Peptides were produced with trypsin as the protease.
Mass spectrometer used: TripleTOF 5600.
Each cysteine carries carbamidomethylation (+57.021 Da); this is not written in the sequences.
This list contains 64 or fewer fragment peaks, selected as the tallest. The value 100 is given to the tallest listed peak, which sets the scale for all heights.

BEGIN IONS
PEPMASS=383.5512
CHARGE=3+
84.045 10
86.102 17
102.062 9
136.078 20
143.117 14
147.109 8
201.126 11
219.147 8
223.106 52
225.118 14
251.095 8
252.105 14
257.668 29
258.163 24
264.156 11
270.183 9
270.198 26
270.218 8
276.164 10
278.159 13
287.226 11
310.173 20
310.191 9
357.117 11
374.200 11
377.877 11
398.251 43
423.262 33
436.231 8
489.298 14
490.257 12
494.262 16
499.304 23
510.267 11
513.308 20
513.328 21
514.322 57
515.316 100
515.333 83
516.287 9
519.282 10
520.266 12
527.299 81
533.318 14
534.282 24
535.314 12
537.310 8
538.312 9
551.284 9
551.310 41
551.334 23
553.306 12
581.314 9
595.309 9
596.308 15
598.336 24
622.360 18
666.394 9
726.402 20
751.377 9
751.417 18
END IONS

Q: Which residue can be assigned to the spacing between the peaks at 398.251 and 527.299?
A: Delta = 129.048; match: glutamate (E) (residue mass 129.043).

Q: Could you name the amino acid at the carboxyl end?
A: Lysine [K].

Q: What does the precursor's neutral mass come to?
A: The expression (m/z − 1.00728) × 3 evaluates to 1147.632 Da.

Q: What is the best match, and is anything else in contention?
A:
  RLQEAQLYK (almost certain, 99%)

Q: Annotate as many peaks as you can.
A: y2 = 310.17 | y3 = 423.26 | y4 = 551.31 | y4^2+ = 276.16 | y5 = 622.36 | b3 = 398.25 | b4 = 527.30 | b5 = 598.34 | b6 = 726.40 | y4-NH3 = 534.28 | b4-NH3 = 510.27 | b5-NH3 = 581.31 | a4 = 499.30 | precursor-NH3^3+ = 377.88 | E-H2O immonium = 84.05 | Y immonium = 136.08

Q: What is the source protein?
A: Tetratricopeptide repeat protein 9C (TTC9C, Q8N5M4), residues 4 to 12.

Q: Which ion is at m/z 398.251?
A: The identity of the m/z 398.251 peak is b3: the first 3 residues (RLQ), charge 1+.

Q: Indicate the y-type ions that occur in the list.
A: y2, y3, y4 and y5.

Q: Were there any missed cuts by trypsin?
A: Uncut after R1; total 1.